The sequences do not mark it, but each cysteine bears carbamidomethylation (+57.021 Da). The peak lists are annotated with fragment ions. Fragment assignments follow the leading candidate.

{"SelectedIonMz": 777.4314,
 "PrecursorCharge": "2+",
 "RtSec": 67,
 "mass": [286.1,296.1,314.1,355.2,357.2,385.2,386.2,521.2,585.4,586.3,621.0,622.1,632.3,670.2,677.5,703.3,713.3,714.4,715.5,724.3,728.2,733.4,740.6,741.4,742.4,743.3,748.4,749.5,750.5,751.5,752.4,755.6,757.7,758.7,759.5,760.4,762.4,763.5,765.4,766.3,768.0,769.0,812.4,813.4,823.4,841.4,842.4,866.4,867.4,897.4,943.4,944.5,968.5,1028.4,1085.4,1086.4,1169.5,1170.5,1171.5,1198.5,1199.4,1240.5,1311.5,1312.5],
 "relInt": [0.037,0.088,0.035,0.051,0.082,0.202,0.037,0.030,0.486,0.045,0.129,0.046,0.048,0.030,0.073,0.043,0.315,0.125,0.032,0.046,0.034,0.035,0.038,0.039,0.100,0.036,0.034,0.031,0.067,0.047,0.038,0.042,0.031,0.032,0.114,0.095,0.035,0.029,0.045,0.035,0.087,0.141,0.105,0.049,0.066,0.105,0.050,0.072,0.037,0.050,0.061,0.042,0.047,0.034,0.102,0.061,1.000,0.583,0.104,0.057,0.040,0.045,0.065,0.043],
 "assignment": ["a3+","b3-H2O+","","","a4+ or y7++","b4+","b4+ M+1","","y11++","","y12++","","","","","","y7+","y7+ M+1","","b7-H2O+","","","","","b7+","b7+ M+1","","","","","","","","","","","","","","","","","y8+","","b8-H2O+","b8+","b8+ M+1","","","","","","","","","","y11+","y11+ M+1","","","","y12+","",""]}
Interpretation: VTLAPEMVPADVIAK
Confidence: firm
Modified residues: none
Chemical formula: C70H120N16O21S
Calculated mass: 1552.8535 Da
Precursor mass error: -3.4 ppm
Explained intensity: 61%
Backbone bonds with an ion: 4 of 14

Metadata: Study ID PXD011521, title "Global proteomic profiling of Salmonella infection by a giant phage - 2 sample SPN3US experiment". The protease used was trypsin. MS/MS acquired on LTQ Orbitrap Velos. Fragment m/z values are accurate only to about 0.5.